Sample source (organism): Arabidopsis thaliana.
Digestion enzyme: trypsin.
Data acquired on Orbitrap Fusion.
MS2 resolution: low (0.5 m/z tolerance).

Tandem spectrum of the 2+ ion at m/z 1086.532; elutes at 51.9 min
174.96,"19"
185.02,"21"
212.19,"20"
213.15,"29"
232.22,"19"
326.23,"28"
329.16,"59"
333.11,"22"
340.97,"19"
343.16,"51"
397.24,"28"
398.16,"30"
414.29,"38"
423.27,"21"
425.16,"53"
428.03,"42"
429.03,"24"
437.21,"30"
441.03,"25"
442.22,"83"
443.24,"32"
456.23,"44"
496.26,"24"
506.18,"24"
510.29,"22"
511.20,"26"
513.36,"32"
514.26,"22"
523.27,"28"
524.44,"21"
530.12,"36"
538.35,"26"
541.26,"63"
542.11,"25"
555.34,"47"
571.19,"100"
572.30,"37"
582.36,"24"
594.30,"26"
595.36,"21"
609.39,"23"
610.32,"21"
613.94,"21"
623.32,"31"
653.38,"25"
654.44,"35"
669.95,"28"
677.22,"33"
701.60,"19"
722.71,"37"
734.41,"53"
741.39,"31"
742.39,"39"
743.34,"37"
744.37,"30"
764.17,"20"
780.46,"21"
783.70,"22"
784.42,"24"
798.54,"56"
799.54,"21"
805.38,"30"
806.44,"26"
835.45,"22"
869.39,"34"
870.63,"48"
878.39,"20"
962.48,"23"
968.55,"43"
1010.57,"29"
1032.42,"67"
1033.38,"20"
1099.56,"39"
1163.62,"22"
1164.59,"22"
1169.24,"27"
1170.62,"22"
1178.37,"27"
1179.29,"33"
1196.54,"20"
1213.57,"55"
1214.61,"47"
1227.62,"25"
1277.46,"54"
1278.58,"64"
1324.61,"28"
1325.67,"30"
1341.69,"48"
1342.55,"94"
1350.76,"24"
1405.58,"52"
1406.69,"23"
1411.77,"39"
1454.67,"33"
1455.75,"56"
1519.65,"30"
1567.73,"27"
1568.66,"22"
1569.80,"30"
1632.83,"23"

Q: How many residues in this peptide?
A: Peptide length = 20 residues.

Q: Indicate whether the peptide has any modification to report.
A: Yes, it has oxidation on M18.

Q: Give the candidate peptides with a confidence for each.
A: VLNDVLLQNMYAGFAGSM[+15.9949]GR, 99%

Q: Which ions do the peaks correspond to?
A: 442.22 = b4 | 1032.42 = y10 | 541.26 = b5 | 1277.46 = y12 | 425.16 = b4-NH3 | 1405.58 = y13 | 654.44 = b6 | 869.39 = y9 | 443.24 = b4 iso1 | 741.39 = y7 | 213.15 = b2 | 523.27 = b5-H2O or y5 | 594.30 = y6 | 542.11 = b5 iso1 | 506.18 = y5-NH3 | 582.36 = y11^2 | 1632.83 = b15-NH3 | 1406.69 = y13 iso1 | 1163.62 = y11 | 878.39 = b8-NH3 | 1033.38 = y10 iso1 | 232.22 = y2 | 174.96 = y1

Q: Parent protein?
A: Lectin-like protein LEC (LEC, Q9LJR2), residues 238 to 257 (not unique: other genes encoding it, 1).

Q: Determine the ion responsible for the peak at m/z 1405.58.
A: The signal at m/z 1405.58 corresponds to y13, namely the last 13 residues (QNMYAGFAGSMGR), charge 1+.